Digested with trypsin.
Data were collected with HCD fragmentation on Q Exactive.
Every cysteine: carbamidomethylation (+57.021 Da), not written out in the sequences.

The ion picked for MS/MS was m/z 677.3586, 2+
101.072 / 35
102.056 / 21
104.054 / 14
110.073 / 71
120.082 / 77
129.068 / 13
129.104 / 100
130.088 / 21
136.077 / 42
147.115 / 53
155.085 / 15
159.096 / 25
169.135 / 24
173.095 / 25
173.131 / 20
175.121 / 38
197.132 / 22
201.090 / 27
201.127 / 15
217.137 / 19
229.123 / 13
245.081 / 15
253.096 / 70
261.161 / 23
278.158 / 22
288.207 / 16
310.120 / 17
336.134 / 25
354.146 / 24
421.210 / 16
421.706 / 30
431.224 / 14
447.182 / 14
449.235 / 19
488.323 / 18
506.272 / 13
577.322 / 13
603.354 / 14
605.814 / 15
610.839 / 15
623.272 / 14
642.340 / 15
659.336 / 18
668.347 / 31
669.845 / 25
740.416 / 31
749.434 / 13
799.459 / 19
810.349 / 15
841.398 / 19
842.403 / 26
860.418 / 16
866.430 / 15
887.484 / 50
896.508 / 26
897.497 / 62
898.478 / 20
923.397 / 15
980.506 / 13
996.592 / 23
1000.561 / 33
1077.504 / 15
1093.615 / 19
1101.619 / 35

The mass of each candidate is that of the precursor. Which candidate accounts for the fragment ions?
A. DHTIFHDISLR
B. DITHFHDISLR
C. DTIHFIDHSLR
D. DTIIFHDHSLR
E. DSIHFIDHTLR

It is A, DHTIFHDISLR. b and y ion matches: 10 for A, 7 for B, 6 for C, 4 for D and 2 for E.

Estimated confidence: 0.99
Peak identities:
y1+: 175.121
y2+: 288.207
y4+: 488.323
y5+: 603.354
y6+: 740.416
y7+: 887.484
y8+: 1000.561
y9+: 1101.619
b2+: 253.096
b3+: 354.146
y10-H2O++: 610.839
b3-H2O+: 336.134
precursor-H2O++: 668.347
imm H: 110.073
imm F: 120.082